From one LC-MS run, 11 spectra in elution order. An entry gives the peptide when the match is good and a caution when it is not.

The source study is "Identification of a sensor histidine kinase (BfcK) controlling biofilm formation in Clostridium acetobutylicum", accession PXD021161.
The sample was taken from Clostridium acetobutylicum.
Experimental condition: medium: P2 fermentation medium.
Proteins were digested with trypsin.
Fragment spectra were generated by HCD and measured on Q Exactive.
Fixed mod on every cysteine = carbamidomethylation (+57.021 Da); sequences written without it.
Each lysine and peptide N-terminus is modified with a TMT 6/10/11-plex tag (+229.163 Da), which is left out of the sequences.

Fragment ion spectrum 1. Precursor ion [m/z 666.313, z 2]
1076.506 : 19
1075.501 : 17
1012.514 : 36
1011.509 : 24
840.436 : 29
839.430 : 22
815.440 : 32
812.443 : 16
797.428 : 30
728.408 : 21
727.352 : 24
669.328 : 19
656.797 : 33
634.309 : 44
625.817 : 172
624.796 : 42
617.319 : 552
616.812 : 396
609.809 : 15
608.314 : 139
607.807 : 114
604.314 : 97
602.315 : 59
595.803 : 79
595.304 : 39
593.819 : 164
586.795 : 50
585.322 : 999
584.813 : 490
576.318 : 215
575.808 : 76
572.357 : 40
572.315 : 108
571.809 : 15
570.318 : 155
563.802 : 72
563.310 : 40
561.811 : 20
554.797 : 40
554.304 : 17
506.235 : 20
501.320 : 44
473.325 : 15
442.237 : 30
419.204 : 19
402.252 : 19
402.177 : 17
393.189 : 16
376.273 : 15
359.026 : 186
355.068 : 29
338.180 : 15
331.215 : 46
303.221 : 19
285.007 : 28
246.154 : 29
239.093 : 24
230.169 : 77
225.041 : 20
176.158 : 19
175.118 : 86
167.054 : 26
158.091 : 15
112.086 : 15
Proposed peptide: TAVAS(+79.97)SSPM(+15.99)R (weak) / TAVASS(+79.97)SPM(+15.99)R (weak)
Peak labels for the first candidate:
y1	175.118
y3	419.204
y4	506.235
b1	331.215
b2	402.252
b3	501.320
b4	572.357
y1-17	158.091
y3-17	402.177
y4-64	442.237
b6-98	728.408
b7-98	815.440
a1	303.221
a3	473.325
prec-98^2	617.319
prec-64^2	634.309
imm(R-17)	112.086
whole tag	230.169

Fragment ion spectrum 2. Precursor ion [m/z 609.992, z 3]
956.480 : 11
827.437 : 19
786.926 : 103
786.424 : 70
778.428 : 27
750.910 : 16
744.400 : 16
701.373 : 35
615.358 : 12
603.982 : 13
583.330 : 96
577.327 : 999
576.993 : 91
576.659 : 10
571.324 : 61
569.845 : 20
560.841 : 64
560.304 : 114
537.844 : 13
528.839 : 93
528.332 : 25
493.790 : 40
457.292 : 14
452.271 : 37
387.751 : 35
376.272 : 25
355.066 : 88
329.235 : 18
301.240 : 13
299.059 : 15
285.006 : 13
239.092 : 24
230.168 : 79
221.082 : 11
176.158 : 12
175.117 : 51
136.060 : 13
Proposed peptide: VGAASET(+79.97)ELKER (very strong)
Share of listed intensity explained: 60%
Order not shown by the fragments: G2-A3, L9-E11
Peak labels:
y1	175.117
y4^2	387.751
y5^2	452.271
b1	329.235
b3	457.292
b4	528.332
b5	615.358
b6	744.400
y6-98^2	493.790
y11-98^2	701.373
b7-98	827.437
b8-98	956.480
b11-98^2	778.428
a1	301.240
prec-98^3	577.327
prec-18^3	603.982
whole tag	230.168

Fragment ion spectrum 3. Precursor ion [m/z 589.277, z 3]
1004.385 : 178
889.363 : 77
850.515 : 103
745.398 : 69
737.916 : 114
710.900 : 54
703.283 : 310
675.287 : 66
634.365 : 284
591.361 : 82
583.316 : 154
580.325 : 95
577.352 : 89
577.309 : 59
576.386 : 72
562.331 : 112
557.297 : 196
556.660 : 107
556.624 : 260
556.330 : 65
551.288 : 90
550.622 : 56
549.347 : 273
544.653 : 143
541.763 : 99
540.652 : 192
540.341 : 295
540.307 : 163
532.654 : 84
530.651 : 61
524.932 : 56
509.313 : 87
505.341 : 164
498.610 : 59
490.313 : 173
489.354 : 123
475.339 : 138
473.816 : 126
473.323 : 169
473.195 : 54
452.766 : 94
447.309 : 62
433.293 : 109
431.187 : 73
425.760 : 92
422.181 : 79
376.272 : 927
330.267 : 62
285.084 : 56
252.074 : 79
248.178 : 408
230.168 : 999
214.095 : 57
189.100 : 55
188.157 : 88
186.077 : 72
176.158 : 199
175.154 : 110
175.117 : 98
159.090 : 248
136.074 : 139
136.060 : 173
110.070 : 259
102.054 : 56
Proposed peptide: Y(+79.97)TEWDQGSNK (very strong)
Share of listed intensity explained: 37%
Order not shown by the fragments: T2-E3, G7-S8
Peak labels:
y1	376.272
y2	490.313
y4	634.365
b1	473.195
b3	703.283
b4	889.363
b5	1004.385
y5-17	745.398
a3	675.287
imm(E)	102.054
imm(Y)	136.074
imm(W)	159.090
whole tag	230.168

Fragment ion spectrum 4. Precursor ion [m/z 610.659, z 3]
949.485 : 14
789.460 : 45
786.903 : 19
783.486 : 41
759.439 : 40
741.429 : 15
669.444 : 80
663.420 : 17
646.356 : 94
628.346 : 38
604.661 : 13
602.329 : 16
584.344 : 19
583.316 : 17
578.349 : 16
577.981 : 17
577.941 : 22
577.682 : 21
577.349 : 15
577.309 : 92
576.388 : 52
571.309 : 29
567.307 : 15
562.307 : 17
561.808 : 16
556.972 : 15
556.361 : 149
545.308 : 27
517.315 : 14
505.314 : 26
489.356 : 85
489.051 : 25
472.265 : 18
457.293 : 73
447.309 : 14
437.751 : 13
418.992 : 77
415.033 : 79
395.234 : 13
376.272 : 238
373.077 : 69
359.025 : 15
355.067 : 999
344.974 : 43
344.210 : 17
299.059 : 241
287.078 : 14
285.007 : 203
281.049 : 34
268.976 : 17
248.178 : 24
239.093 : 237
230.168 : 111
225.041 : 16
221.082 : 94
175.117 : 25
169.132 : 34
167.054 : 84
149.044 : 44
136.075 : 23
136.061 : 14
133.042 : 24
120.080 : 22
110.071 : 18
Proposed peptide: NLVINCGS(+79.97)SSIK (strong) / NLVINCGSS(+79.97)SIK (very weak)
Share of listed intensity explained: 24%
Order not shown by the fragments: C6-S8
Peak labels for the first candidate:
y1	376.272
y2	489.356
y3	576.388
y4	663.420
b1	344.210
b2	457.293
b3	556.361
b4	669.444
b5	783.486
y6-98	789.460
y6-98^2	395.234
y7-98	949.485
imm(C(cam))	133.042
whole tag	230.168

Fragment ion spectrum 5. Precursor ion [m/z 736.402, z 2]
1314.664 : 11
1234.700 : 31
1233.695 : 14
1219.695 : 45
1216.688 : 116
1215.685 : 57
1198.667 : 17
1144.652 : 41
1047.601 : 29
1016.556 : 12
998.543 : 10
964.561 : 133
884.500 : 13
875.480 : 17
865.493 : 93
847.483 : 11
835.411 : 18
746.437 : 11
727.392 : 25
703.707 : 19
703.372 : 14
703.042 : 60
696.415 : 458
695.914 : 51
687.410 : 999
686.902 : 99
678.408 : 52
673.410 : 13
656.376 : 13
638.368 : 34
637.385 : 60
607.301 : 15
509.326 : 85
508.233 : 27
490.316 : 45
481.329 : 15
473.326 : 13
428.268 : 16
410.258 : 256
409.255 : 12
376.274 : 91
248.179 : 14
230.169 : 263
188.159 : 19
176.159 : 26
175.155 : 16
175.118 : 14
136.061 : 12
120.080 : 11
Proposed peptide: PT(+79.97)VEVFNK (very strong)
Share of listed intensity explained: 63%
Order not shown by the fragments: P1-T2, E4-V5
Peak labels:
y1	376.274
y2	490.316
y3	637.385
y5	865.493
y6	964.561
b2	508.233
b3	607.301
b5	835.411
y5-18	847.483
y7-98	1047.601
b2-98	410.258
b3-98	509.326
b4-98	638.368
b6-98	884.500
b7-98	998.543
prec-98^2	687.410
prec-18^2	727.392
imm(F)	120.080
whole tag	230.169

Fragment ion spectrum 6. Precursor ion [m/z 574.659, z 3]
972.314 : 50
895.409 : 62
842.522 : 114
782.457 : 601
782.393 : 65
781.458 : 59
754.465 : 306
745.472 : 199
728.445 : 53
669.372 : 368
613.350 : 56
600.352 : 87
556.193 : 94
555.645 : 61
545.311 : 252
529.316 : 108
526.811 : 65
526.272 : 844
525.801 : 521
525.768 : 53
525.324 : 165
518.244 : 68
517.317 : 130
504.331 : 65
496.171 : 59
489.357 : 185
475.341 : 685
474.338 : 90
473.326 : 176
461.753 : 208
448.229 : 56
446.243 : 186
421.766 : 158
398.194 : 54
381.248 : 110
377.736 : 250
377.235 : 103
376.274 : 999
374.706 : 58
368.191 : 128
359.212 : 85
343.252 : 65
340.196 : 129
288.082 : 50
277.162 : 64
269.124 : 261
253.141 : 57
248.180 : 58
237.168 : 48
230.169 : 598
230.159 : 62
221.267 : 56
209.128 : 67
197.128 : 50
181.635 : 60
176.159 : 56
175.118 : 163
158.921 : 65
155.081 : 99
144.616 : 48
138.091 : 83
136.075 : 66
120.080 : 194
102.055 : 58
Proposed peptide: EIGAS(+79.97)IPGNVVK (very strong)
Share of listed intensity explained: 43%
Order not shown by the fragments: I2-G3, S5-I6, G8-V10
Peak labels:
y1	376.274
y2	475.341
y5	745.472
y6	842.522
y6^2	421.766
b1	359.212
b3	529.316
b4	600.352
y5-17	728.445
b5-98	669.372
b6-98	782.457
int(PGN)	269.124
int(PGNV)	368.191
imm(E)	102.055
whole tag	230.169

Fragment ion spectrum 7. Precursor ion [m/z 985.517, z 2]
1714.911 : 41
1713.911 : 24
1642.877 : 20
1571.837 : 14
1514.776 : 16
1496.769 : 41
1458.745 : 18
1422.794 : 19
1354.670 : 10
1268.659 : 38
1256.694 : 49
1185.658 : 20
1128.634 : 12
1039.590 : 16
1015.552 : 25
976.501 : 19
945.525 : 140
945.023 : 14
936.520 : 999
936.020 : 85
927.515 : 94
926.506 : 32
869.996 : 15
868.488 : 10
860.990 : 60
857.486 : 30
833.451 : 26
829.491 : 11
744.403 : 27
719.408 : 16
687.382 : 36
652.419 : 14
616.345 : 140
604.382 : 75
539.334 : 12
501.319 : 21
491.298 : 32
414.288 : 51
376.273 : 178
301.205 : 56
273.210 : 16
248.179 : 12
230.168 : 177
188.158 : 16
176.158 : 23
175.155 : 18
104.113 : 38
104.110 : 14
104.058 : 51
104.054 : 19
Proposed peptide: ALSDAGLS(+79.97)INDIDK (very strong)
Share of listed intensity explained: 74%
Order not shown by the fragments: S8-I9
Peak labels:
y1	376.273
y2	491.298
y3	604.382
y4	719.408
y5	833.451
y10	1354.670
b1	301.205
b2	414.288
b3	501.319
b4	616.345
b5	687.382
b6	744.403
b7	857.486
y7-98	1015.552
y8-98	1128.634
y9-98	1185.658
y10-98	1256.694
y12-98	1458.745
y13-98	1571.837
b8-98	926.506
b9-98	1039.590
b11-98	1268.659
b13-98	1496.769
a1	273.210
a7	829.491
prec-98^2	936.520
prec-18^2	976.501
whole tag	230.168

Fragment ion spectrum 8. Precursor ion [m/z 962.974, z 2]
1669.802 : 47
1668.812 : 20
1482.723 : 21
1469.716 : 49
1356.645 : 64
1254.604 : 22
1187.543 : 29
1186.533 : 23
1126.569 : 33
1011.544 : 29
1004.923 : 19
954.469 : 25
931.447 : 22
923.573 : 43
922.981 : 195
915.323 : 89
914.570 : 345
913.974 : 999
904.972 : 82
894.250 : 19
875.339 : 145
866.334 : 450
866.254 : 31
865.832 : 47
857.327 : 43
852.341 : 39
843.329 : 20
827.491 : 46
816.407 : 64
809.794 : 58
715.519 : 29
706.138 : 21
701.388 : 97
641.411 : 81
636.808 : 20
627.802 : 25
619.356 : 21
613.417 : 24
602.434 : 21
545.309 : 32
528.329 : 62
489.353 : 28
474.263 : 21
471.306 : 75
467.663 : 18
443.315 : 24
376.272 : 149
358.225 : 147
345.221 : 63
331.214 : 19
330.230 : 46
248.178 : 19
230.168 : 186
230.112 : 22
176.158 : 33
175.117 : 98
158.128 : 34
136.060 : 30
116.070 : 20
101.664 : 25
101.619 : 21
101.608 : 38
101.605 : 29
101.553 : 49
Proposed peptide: QIGIWS(+79.97)DDQVEGLR (very strong)
Share of listed intensity explained: 49%
Order not shown by the fragments: Q9-V10, G12-L13
Peak labels:
y1	175.117
y3	345.221
y4	474.263
y6	701.388
y7	816.407
y8	931.447
b1	358.225
b2	471.306
b3	528.329
b4	641.411
b5	827.491
y10-98	1186.533
y12-98	1356.645
y13-98	1469.716
b7-98	1011.544
b8-98	1126.569
b11-98	1482.723
a1	330.230
a2	443.315
a4	613.417
prec-98^2	913.974
whole tag	230.168
y10-98 isotope	1187.543

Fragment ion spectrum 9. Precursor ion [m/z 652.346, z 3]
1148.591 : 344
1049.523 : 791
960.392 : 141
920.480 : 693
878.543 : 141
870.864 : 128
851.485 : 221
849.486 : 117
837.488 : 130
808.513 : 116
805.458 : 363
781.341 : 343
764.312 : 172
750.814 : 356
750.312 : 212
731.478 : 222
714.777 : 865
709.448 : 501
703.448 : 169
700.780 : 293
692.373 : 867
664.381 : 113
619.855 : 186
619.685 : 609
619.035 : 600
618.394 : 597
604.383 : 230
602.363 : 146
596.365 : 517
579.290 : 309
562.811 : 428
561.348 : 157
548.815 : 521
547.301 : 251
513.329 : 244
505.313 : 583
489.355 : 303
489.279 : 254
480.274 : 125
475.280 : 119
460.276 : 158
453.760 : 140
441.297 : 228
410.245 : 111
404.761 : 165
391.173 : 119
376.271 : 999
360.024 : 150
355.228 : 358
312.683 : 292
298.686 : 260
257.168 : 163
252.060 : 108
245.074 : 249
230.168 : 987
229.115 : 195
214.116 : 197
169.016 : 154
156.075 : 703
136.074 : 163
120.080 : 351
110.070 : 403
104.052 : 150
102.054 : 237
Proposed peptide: EYGLIDEVIT(+79.97)KH (very strong)
Share of listed intensity explained: 44%
Order not shown by the fragments: E1-G3, I9-T10
Peak labels:
y1	156.075
y2	513.329
y2^2	257.168
b3	579.290
b4	692.373
b5	805.458
b6	920.480
b7	1049.523
b8	1148.591
y3-98	596.365
y3-98^2	298.686
y4-98	709.448
y4-98^2	355.228
y5-98	808.513
y5-98^2	404.761
b11-98^2	851.485
a4	664.381
prec-98^3	619.685
imm(E)	102.054
imm(H)	110.070
imm(Y)	136.074
whole tag	230.168

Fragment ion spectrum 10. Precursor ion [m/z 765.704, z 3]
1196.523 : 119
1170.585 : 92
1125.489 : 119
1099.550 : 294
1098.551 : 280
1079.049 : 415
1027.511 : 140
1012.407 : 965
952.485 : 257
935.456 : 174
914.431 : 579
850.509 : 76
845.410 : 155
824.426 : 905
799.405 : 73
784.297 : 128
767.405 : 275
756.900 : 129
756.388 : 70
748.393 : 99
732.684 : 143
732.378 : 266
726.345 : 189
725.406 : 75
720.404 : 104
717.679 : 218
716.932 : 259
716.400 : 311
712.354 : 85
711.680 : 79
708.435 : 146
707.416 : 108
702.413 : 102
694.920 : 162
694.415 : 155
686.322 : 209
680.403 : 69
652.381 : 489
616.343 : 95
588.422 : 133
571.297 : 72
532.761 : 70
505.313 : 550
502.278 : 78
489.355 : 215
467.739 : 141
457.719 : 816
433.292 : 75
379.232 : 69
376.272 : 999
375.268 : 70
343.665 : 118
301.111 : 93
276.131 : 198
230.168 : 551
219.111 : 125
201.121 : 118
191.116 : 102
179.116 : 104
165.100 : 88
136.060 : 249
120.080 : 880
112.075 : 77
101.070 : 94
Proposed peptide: NSAS(+79.97)DLDIAFQGDFEK (strong)
Share of listed intensity explained: 62%
Order not shown by the fragments: N1-A3, S4-D5, L6-D7
Peak labels:
y1	376.272
y2	505.313
y3	652.381
y4	767.405
y5	824.426
y6	952.485
y7	1099.550
y8	1170.585
y11^2	756.388
b3	502.278
b5	784.297
b7	1012.407
b8	1125.489
b9	1196.523
y6-17	935.456
y6-18^2	467.739
b4-98	571.297
b5-98	686.322
b6-98	799.405
b7-98	914.431
b8-98	1027.511
b9-98	1098.551
int(AF-28)	191.116
int(AF)	219.111
int(FQ)	276.131
int(QGD)	301.111
imm(Q)	101.070
imm(F)	120.080
whole tag	230.168

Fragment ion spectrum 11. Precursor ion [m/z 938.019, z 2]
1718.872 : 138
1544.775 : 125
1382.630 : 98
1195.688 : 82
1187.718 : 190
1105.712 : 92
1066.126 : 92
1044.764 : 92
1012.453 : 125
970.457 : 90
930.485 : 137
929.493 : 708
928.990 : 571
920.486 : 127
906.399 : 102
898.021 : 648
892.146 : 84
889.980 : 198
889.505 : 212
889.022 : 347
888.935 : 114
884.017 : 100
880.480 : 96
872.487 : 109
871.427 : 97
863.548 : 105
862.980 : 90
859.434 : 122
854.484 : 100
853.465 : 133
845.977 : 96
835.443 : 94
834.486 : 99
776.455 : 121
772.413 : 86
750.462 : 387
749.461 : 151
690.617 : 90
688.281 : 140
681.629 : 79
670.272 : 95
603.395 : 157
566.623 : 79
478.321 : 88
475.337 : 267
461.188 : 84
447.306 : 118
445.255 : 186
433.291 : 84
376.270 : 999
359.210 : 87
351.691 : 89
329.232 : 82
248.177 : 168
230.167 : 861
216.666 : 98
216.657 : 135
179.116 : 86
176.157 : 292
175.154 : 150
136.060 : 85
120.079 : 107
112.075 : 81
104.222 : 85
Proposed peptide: TNY(+79.97)PNLIFQVK (strong)
Share of listed intensity explained: 45%
Order not shown by the fragments: P4-L6
Peak labels:
y1	376.270
y2	475.337
y3	603.395
y4	750.462
y5	863.548
y8	1187.718
y10	1544.775
b2	445.255
b3	688.281
b6	1012.453
b3-18	670.272
prec-18^2	928.990
prec-17^2	929.493
imm(F)	120.079
whole tag	230.167